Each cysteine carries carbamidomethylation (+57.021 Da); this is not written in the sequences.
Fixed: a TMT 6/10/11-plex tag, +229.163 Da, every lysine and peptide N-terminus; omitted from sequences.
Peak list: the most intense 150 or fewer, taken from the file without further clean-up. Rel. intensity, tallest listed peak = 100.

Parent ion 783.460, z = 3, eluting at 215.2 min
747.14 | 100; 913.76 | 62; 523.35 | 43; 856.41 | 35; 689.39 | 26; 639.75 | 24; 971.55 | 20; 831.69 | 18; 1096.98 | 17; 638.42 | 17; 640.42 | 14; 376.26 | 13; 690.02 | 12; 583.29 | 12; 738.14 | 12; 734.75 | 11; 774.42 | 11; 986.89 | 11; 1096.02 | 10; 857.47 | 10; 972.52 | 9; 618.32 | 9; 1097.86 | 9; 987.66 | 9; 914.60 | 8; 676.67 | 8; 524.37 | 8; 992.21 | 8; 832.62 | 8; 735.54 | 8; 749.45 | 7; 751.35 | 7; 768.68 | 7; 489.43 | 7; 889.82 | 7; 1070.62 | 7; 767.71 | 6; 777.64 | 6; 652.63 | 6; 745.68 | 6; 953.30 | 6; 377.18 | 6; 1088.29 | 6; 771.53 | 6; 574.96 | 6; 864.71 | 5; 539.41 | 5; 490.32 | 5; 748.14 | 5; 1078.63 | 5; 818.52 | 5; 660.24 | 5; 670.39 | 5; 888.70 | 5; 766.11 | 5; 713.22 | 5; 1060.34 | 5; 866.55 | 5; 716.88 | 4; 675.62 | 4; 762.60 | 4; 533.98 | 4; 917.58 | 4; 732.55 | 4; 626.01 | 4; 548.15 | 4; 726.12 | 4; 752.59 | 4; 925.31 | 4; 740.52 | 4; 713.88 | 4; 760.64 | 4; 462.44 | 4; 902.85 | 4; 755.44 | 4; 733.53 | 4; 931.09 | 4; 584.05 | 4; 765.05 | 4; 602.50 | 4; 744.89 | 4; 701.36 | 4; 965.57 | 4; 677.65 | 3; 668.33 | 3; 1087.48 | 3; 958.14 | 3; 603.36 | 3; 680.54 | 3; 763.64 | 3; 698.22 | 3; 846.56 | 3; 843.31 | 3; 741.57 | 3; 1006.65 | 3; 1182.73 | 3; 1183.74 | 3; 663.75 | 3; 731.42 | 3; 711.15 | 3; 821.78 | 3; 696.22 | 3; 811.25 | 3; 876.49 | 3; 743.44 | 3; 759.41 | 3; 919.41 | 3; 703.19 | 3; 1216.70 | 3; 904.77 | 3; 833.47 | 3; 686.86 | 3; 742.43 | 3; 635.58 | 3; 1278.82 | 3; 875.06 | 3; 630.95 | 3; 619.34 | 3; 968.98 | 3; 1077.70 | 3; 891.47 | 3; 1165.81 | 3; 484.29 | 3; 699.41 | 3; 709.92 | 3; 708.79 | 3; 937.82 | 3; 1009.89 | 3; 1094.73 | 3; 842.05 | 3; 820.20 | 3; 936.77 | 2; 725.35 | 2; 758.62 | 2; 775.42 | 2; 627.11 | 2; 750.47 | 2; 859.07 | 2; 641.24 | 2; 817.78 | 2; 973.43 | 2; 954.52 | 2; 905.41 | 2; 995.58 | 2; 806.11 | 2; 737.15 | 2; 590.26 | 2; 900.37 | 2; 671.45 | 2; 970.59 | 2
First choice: TLIRPNAVALVDAFDFK
Match probability: 99%
Modified residues: only the fixed ones | Calculated mass: 2347.3669 Da | Matched intensity: 42% | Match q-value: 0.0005 | Protein match: Peroxisomal acyl-coenzyme A oxidase 1 (Acox1, P07872) | Protein's organism: Rattus norvegicus | Precursor neutral mass: 2347.358 Da | Termini: one end was not made by the enzyme | Order taken from the database: T1-A7, A13-F14
Peak labels: y1 376.26, y2 523.35, y2 M+1 524.37, b9^2 or y8-H2O^2 583.29, y3 638.42, b10^2 639.75, b11^2 689.39, b12-H2O^2 738.14, b12^2 747.14, y5 856.41, y5 M+1 857.47, b15^2 913.76, y6 971.55, y6 M+1 972.52, b16^2 986.89, b7 995.58, y7 1070.62, b8 1094.73, b9 1165.81, b10 1278.82

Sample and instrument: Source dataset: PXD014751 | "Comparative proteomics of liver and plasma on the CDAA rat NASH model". Species of origin: Rattus norvegicus. Liver homogenised, or plasma depleted of six abundant proteins; SDS denaturation, TCEP/iodoacetamide, acetone precipitation, trypsin/LysC digest, TMT labelling, high-pH reversed-phase fractionation into 8 fractions; nanoLC C18 75 cm, Orbitrap Fusion Lumos SPS-MS3. Conditions of this sample: strain: Han Wistar (RjHan:WI); time: 12 weeks on diet; diet: CDAA and CSAA animals mixed in one TMT plex. Proteolysis: trypsin. MS2 spectra: CID, acquired on Orbitrap Fusion Lumos. Fragment m/z values are accurate only to about 0.5.